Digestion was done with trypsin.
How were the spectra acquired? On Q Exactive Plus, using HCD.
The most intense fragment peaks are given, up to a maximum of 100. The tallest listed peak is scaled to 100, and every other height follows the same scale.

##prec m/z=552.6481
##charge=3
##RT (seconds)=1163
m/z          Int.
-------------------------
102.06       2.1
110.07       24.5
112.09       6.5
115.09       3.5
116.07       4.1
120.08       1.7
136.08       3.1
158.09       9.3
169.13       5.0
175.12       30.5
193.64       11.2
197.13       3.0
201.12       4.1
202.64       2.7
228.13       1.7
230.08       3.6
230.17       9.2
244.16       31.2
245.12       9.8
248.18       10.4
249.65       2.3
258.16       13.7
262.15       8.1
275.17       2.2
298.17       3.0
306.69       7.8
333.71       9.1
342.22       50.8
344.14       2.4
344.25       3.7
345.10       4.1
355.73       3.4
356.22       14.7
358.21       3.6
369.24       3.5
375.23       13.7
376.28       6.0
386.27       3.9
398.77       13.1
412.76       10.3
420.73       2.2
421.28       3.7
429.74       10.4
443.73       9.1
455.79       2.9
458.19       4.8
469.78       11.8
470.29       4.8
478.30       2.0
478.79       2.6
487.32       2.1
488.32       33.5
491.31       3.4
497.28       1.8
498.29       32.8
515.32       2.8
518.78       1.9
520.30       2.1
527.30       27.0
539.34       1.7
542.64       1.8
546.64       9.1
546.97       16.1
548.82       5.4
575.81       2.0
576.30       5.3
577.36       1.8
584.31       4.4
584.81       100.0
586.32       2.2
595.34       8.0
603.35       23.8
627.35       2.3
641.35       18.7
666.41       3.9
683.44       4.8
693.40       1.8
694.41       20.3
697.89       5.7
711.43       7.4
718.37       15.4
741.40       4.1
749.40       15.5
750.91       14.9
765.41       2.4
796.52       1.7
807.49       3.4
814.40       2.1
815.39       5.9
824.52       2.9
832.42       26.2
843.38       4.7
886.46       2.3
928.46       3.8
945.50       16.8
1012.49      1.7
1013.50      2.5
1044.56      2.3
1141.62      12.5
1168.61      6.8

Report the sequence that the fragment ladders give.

Since the precursor at m/z 552.6481 has charge 3+, its neutral mass is 1654.922 Da.

y ladder as read from the C-terminus, with water plus a proton (19.018) as the base:
y1 175.12: +156.10 = R
y2 262.15: +87.03 = S
y3 375.23: +113.08 = L/I
y4 488.32: +113.09 = L/I
y5 603.35: +115.03 = D
y6 718.37: +115.02 = D
y7 832.42: +114.05 = N
y8 945.50: +113.08 = L/I
y9 1044.56: +99.06 = V
y10 1141.62: +97.06 = P
Mass difference, last y ion to MH+: 514.31 = a gap, perhaps E + R, or V + W, after taking off the terminal +229.16

The b series goes from the N-terminus, and its starting value is a proton (1.007):
b1 386.27: +385.26 = R with the terminal +229.16
b2 515.32: +129.05 = E
b4 711.43: +196.11 = a gap, perhaps P + V
b5 824.52: +113.09 = L/I
b ion 1168.61: +344.09 = a stretch of undetermined residues

Peptide match [TMT6plex]-REPVLNDDILSR; calc. mass 1654.921 Da. These steps cannot tell L from I.

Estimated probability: 99%
Annotated peaks:
102.06 imm. E
112.09 imm. R-NH3
158.09 y1-NH3
169.13 internal-PV-CO
175.12 y1
193.64 b1++
197.13 internal-PV
201.12 internal-LS
228.13 internal-LN
230.08 internal-ND
230.17 tag ion
245.12 y2-NH3
249.65 b2-NH3++
258.16 b2++
262.15 y2
298.17 b3-NH3++
306.69 b3++
344.14 internal-DDI
345.10 internal-NDD
356.22 b4++
358.21 y3-NH3
375.23 y3
386.27 b1
412.76 b5++
458.19 internal-LNDD
469.78 b6++
487.32 a2
488.32 y4
498.29 b2-NH3
515.32 b2
518.78 b7-NH3++
527.30 b7++
546.64 p-H2O+++
546.97 p-NH3+++
575.81 b8-H2O++
576.30 b8-NH3++
584.81 b8++
586.32 y5-NH3
595.34 b3-NH3
603.35 y5
641.35 b9++
683.44 a4
694.41 b4-NH3
697.89 b10++
711.43 b4
718.37 y6
741.40 b11++
796.52 a5
807.49 b5-NH3
814.40 y7-H2O
815.39 y7-NH3
824.52 b5
832.42 y7
928.46 y8-NH3
945.50 y8
1044.56 y9
1141.62 y10
1168.61 b8